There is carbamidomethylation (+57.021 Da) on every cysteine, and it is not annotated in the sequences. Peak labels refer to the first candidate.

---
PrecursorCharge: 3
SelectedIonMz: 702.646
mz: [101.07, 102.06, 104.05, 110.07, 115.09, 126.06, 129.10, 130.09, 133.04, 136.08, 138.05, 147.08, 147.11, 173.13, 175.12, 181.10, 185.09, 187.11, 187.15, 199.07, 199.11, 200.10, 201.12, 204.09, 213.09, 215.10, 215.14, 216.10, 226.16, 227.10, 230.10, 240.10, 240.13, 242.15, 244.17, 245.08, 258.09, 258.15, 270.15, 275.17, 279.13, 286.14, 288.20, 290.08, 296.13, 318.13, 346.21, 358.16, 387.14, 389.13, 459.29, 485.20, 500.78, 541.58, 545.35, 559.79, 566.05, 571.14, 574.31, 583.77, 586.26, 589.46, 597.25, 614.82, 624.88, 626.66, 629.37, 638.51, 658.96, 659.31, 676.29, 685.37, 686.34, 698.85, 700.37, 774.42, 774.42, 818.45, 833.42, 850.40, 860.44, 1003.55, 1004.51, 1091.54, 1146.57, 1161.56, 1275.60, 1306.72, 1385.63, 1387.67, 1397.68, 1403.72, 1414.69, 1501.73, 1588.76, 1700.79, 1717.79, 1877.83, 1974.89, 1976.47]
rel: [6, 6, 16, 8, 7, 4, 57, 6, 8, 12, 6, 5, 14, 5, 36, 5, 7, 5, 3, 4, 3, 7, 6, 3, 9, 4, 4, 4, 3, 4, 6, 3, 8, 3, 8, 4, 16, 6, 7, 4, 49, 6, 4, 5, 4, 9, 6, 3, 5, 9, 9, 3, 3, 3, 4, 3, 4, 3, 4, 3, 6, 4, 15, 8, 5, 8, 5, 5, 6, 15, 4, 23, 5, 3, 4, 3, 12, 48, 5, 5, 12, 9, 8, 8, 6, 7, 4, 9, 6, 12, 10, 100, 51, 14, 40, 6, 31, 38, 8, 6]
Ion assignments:
| m/z | ion |
|---|---|
| 102.06 | imm. E |
| 104.05 | imm. M |
| 133.04 | imm. C(cam) |
| 175.12 | y(1) |
| 286.14 | int. PTS |
| 387.14 | int. PCE |
| 389.13 | b(3) |
| 597.25 | int. PPESAD |
| 658.96 | y(18) 3+ |
| 698.85 | y(13)-H2O 2+ |
| 818.45 | y(7) |
| 850.40 | y(16)-H2O 2+ |
| 1004.51 | y(9) |
| 1091.54 | y(10) |
| 1397.68 | y(13)-NH3 |
| 1414.69 | y(13) |
| 1501.73 | y(14) |
| 1588.76 | y(15) |
| 1700.79 | y(16)-NH3 |
| 1717.79 | y(16) |
| 1877.83 | y(17) |
| 1974.89 | y(18) |
Peptide matches:
- MPCESSPPESADTPTSTRR (confidence 0.99)
Molecular formula: C83H136N26O34S2
Calculated monoisotopic mass: 2104.9154 Da
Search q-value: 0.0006
Protein: Proliferation marker protein Ki-67 (MKI67, P46013)
Organism: Homo sapiens
Observed mass: 2104.916 Da
Residues the ladder does not order: P7-E9, A11-D12, T13-R18

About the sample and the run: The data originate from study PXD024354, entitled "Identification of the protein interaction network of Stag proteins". Species sampled: Homo sapiens. The sample: strain: HCT116 RAD21-mAID-mClover OsTIR1; material: chromatin-bound protein immunoprecipitate. enzyme=trypsin. The measurements were made on Q Exactive. These are deconvoluted peaks, so an ion of higher charge, the precursor included, can appear at its 1+ m/z.